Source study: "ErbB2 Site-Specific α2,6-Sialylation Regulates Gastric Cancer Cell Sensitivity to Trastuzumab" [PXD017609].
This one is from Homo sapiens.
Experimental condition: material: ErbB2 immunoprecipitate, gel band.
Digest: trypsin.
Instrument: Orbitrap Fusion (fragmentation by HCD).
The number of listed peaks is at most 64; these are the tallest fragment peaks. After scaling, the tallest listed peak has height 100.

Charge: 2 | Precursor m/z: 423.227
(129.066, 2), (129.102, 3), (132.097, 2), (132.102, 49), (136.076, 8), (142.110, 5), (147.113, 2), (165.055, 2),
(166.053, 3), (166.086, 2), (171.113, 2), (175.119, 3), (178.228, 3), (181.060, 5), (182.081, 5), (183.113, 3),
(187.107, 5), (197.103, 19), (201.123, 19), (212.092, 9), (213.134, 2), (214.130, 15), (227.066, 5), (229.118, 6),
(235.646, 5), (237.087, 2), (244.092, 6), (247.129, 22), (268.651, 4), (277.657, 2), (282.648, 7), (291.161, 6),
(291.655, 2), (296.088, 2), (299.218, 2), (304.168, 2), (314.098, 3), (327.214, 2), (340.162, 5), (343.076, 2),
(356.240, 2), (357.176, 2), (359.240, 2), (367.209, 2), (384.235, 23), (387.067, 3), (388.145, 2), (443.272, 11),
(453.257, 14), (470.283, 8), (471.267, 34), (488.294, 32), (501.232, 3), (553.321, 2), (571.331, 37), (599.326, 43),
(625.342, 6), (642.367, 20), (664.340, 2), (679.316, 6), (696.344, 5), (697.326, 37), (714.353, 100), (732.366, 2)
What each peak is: y1 132.10, y2 247.13, b2 214.13, b3 327.21, b4 384.24, b5 471.27, b6 599.33, b7 714.35, y2-H2O 229.12, y3-H2O 357.18, y5-H2O 501.23, b2-NH3 197.10, b4-NH3 367.21, b5-H2O 453.26, b6-H2O^2+ 291.16, b6-NH3^2+ 291.66, b7-H2O 696.34, b7-NH3 697.33, a3 299.22, a4 356.24, a5 443.27, a6 571.33, int(LG) 171.11, int(QD) 244.09, int(GSQD) 388.15
Top hit: GRLGSQDL, probability 0.99
Mods: none
Molecular formula: C34H60N12O13
Theoretical neutral mass: 844.4403 Da
Explained intensity: 69%
Backbone bonds with an ion: 6 of 7
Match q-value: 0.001
Protein: Receptor tyrosine-protein kinase erbB-2 (ERBB2, P04626)
Location: 815-822
Organism: Homo sapiens
Measured neutral mass: 844.439 Da